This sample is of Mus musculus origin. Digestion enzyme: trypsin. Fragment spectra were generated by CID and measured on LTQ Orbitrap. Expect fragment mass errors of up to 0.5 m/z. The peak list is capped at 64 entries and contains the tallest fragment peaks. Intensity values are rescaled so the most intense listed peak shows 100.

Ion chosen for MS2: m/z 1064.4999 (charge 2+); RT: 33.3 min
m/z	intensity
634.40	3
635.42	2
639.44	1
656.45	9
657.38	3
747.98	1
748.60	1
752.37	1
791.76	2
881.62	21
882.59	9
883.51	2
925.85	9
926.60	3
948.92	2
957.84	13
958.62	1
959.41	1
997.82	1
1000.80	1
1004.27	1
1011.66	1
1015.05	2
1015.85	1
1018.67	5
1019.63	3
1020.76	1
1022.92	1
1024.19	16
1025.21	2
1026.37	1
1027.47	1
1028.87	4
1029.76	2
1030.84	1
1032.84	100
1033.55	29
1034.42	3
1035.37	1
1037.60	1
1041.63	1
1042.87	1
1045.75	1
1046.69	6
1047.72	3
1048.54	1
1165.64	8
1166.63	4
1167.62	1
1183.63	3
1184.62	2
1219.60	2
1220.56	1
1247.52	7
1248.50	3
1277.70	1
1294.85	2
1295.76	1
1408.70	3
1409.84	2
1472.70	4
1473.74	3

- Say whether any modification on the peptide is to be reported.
  Yes (acetylation on the N-terminus and oxidation on M3).

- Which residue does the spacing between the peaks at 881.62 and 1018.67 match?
  The match is histidine (H): gap 137.05, residue mass 137.06.

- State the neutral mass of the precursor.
  In daltons, 2126.985, from (m/z − 1.00728) × 2.

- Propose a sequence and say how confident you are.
  [+42.0106]-GDM[+15.9949]ANSSIEFHPKPQQQR
How sure: secure, 99%

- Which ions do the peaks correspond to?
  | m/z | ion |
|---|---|
| 656.45 | y_5 |
| 881.62 | y_7 |
| 1018.67 | y_8 |
| 1165.64 | y_9 |
| 1294.85 | y_10 |
| 957.84 | y_16²⁺ |
| 634.40 | b_6 |
| 1247.52 | b_11 |
| 1472.70 | b_13 |
| 657.38 | y_5 iso1 |
| 882.59 | y_7 iso1 |
| 1019.63 | y_8 iso1 |
| 1166.63 | y_9 iso1 |
| 1248.50 | b_11 iso1 |
| 1295.76 | y_10 iso1 |
| 1473.74 | b_13 iso1 |

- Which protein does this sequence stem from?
  Calcium-transporting ATPase (Atp2b3, Q0VF55), residues 2 to 19.

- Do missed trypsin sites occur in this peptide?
  Zero.

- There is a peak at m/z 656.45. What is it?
  The ion y_5 gives the peak at m/z 656.45; it corresponds to the last 5 residues (PQQQR), charge 1+.

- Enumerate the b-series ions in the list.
  b6, b11 and b13.